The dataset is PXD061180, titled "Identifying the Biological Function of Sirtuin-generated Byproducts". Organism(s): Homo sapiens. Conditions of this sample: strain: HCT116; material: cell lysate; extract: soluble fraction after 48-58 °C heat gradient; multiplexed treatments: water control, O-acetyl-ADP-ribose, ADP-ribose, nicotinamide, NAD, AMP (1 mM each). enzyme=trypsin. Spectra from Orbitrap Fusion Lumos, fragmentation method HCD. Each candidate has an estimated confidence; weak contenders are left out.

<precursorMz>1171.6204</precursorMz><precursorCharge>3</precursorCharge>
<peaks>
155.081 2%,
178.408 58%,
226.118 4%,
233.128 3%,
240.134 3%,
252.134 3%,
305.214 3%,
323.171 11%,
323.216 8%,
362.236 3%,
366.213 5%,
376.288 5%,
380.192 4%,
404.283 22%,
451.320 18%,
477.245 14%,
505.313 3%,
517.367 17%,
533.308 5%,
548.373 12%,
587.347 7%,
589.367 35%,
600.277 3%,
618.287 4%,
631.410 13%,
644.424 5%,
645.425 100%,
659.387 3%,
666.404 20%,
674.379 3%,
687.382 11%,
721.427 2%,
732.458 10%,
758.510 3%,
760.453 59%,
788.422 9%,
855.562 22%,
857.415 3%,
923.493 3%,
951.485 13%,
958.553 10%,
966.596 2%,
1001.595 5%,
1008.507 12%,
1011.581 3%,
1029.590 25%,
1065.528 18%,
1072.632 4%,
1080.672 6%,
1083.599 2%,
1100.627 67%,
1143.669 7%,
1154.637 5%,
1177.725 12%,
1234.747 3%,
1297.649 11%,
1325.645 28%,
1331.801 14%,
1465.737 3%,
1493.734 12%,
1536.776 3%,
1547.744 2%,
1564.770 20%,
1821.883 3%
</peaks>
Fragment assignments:
451.320 → y1
548.373 → y2
645.425 → y3
323.216 → y3++
758.510 → y4
855.562 → y5
1080.672 → y7
1177.725 → y8
589.367 → y8++
1234.747 → y9
1331.801 → y10
666.404 → y10++
362.236 → b1
587.347 → b3
674.379 → b4
788.422 → b5
951.485 → b6
1008.507 → b7
1065.528 → b8
1325.645 → b10
1493.734 → b12
1564.770 → b13
966.596 → y6-NH3
1547.744 → b13-NH3
923.493 → a6
1297.649 → a10
1465.737 → a12
1536.776 → a13
155.081 → internal GP
226.118 → internal PQ
240.134 → internal PAA
252.134 → internal PGP
323.171 → internal PPQ
380.192 → internal QPGP
477.245 → internal PGPPQ
533.308 → internal PPQPL
618.287 → internal PTFGSQ
305.214 → whole tag
Peptide: [TMTpro]-GPQSNYGGPYPAAPTFGSQPGPPQPLPPK[TMTpro]
Estimated confidence: confident, 99%
PTMs: a TMTpro tag on the N-terminus and a TMTpro tag on K29 | Calculated mass: 3511.8385 Da | Precursor error: +0.2 ppm | Backbone bonds with an ion: 19 of 28 | Source protein: Protein transport protein Sec24C (SEC24C, P53992) | Observed mass: 3511.839 Da